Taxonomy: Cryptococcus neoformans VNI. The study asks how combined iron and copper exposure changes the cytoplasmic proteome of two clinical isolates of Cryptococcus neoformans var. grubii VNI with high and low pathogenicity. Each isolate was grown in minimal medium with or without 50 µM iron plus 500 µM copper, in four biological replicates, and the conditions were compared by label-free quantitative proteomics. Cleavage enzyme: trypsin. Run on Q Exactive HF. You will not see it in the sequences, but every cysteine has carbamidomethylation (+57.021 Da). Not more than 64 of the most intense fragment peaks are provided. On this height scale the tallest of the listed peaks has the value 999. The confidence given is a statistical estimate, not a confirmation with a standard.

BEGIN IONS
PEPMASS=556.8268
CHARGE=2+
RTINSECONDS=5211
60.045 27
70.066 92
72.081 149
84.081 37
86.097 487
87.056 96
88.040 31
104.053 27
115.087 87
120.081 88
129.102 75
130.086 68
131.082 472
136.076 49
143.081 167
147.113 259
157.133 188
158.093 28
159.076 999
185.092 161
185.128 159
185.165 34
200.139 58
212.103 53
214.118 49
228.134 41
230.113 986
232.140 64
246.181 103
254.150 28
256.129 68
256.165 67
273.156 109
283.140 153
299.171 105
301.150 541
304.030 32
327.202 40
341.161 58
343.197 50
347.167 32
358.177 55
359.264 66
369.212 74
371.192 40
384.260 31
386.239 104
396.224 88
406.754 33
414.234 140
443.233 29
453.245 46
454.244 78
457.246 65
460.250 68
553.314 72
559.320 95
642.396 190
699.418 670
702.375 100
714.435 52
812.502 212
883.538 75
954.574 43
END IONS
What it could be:
#1 SAAALGPWLVK, probability 99%
Elemental formula: C53H85N13O13
Calculated mass: 1111.6390 Da
Share of listed intensity explained: 81%
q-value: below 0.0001
Protein's organism: Cryptococcus neoformans
Peak annotations: 60.05 -> a(1)+, 70.07 -> imm P, 72.08 -> imm V, 84.08 -> imm K-NH3, 86.10 -> imm L/I, 115.09 -> internal AA-CO, 129.10 -> y(1)-H2O+, 130.09 -> y(1)-NH3+, 131.08 -> a(2)+, 143.08 -> internal AA, 147.11 -> y(1)+, 157.13 -> internal AL-CO, 159.08 -> b(2)+, 185.13 -> internal AL, 212.10 -> b(3)-H2O+, 214.12 -> internal AAA, 230.11 -> b(3)+, 246.18 -> y(2)+, 256.17 -> internal AAL, 273.16 -> a(4)+, 283.14 -> b(4)-H2O+, 301.15 -> b(4)+, 327.20 -> internal AAAL, 341.16 -> internal GPW, 359.26 -> y(3)+, 386.24 -> a(5)+, 396.22 -> b(5)-H2O+, 406.75 -> y(7)++, 414.23 -> b(5)+, 453.25 -> b(6)-H2O+, 454.24 -> internal LGPW, 642.40 -> y(5)+, 699.42 -> y(6)+, 812.50 -> y(7)+, 883.54 -> y(8)+, 954.57 -> y(9)+